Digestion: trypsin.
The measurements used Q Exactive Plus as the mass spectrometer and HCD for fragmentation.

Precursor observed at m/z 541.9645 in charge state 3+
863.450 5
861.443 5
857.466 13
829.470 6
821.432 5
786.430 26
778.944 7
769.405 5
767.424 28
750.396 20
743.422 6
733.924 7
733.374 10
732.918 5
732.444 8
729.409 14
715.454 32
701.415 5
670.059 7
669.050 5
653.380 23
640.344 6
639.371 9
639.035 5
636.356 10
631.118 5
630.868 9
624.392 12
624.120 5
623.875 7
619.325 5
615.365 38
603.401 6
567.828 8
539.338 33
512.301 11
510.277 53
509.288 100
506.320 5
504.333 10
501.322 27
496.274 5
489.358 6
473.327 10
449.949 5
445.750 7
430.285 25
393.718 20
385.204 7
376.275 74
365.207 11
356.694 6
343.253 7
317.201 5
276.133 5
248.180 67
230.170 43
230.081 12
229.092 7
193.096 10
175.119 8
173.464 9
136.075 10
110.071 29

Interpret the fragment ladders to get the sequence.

The neutral mass of the precursor (m/z 541.9645, 3+) is 1622.872 Da.

y series, C-terminal end first, starting from the mass of water plus a proton (19.018):
y1 376.275: +357.257 = K(+229.16)
y2 539.338: +163.063 = Y
y3 653.380: +114.042 = N
y4 767.424: +114.044 = N
Last y ion to whole peptide (MH+): 856.45 = an unassigned stretch

b fragments, read from the N-terminus, starting with one proton (1.007):
b1 317.201: +316.194 = S with the terminal +229.16
b2 430.285: +113.084 = L/I
b3 501.322: +71.037 = A
b4 615.365: +114.043 = N
b5 729.409: +114.044 = N
b6 786.430: +57.021 = G
b7 857.466: +71.036 = A

Match = (tmt)-SIANNGANNYK(tmt), mass (calc.) = 1622.878 Da. Caveat: nothing in these steps tells L from I.

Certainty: 0.99
Assignments:
136.075 → imm. Y
230.170 → intact tag
317.201 → b1
376.275 → y1
430.285 → b2
473.327 → a3
501.322 → b3
539.338 → y2
615.365 → b4
636.356 → y3-NH3
653.380 → y3
701.415 → a5
729.409 → b5
750.396 → y4-NH3
767.424 → y4
769.405 → b6-NH3
786.430 → b6
821.432 → y5-NH3
829.470 → a7
857.466 → b7